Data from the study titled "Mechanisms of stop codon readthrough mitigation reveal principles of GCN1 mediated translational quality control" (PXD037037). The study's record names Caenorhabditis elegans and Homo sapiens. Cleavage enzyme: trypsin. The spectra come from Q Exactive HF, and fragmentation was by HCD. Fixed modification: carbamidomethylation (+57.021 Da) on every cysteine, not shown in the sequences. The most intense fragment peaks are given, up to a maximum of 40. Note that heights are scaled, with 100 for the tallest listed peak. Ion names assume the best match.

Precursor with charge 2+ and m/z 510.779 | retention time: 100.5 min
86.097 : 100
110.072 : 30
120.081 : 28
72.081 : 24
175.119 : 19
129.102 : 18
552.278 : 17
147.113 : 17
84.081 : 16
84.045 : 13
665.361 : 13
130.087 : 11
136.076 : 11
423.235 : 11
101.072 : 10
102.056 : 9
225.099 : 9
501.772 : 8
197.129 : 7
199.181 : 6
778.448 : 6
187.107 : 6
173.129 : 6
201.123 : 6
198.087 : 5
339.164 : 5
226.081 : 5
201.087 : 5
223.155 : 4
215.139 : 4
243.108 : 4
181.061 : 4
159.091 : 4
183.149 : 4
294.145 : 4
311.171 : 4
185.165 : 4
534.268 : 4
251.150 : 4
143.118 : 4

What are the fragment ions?
175.119: y1
423.235: y3
552.278: y4
665.361: y5
778.448: y6
243.108: b2
534.268: y4-H2O
225.099: b2-H2O
226.081: b2-NH3
339.164: b3-NH3
101.072: a1
501.772: p-H2O²⁺
84.045: immonium E-H2O
86.097: immonium L/I
102.056: immonium E
120.081: immonium F

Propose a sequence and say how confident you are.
{"QNLLETFR": 0.99}

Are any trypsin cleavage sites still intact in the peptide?
Missed sites: 0.

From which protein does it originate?
Gamma-glutamyltranspeptidase 1 (C53D5.5, Q9N5V4, Caenorhabditis elegans), residues 279 to 286.

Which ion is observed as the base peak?
The identity of the m/z 86.097 peak is immonium L/I: the immonium ion of leucine or isoleucine.

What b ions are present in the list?
b2.